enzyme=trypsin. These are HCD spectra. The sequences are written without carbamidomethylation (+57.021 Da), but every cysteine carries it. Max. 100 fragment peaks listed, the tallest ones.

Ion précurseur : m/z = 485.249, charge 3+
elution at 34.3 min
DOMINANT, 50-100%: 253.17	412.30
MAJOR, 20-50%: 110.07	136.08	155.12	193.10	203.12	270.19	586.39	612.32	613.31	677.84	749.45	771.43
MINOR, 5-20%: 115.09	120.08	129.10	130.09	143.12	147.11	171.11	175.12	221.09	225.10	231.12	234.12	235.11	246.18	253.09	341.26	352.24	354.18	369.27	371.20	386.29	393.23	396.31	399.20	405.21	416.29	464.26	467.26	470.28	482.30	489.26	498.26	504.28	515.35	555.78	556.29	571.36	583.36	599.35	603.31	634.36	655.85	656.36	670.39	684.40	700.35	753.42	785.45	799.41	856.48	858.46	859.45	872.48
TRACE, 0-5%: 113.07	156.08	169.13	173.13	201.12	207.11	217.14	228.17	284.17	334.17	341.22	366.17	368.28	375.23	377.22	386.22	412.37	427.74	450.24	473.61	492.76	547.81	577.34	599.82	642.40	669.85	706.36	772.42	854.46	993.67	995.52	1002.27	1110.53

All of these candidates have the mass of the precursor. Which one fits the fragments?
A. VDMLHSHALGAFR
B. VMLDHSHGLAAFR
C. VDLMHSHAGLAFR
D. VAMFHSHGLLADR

Answer: B
The b and y ion matches total 8 for A, 14 for B, 8 for C and 3 for D.

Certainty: firm
Peak identities:
110.07: H immonium
120.08: F immonium
175.12: y1
203.12: a2
231.12: b2
393.23: y3
464.26: y4
489.26: y9-H2O++
498.26: y9++
555.78: y10++
577.34: y5
603.31: y11-H2O++
612.32: y11++
634.36: y6
677.84: y12++
771.43: y7
858.46: y8
995.52: y9
1110.53: y10
Likely interfering peptide: RLESIATTLVSHK (3+, m/z 485.62): y1 147.11, b2 270.19, y2 284.17, y3 371.20, y4 470.28, b6 670.39, y6 684.40, y7 785.45, b8 872.48